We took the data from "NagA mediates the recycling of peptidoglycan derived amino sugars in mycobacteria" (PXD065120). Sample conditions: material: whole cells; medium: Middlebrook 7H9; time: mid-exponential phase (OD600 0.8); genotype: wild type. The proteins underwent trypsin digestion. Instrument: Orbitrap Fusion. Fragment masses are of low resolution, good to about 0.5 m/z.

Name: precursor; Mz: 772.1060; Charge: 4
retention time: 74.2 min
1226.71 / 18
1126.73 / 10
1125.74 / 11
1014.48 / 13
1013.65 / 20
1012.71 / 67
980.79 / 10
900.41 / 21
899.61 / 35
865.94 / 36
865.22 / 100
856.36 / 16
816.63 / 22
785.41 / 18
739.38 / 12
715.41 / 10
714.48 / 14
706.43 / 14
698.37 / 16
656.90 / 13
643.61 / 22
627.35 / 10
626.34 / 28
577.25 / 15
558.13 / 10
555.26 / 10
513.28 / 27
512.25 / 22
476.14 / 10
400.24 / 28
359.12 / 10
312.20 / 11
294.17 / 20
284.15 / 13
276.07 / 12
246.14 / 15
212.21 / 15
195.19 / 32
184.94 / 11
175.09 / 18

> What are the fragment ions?
175.09 y(1), 195.19 b(2), 276.07 b(3)-H2O, 294.17 b(3), 312.20 y(2), 512.25 y(4), 555.26 b(5), 577.25 y(14)+++, 626.34 b(6), 627.35 b(6) isotope, 698.37 y(5), 706.43 y(11)++, 739.38 b(7), 816.63 y(13)++, 865.22 y(14)++, 865.94 b(17)++, 1226.71 y(9)

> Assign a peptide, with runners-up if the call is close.
- GHVFNALGDCLDDPGYGKDFEHWSIHR: very high, 99%

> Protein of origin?
ATP synthase subunit beta (atpD, A0R200), residues 96 to 122.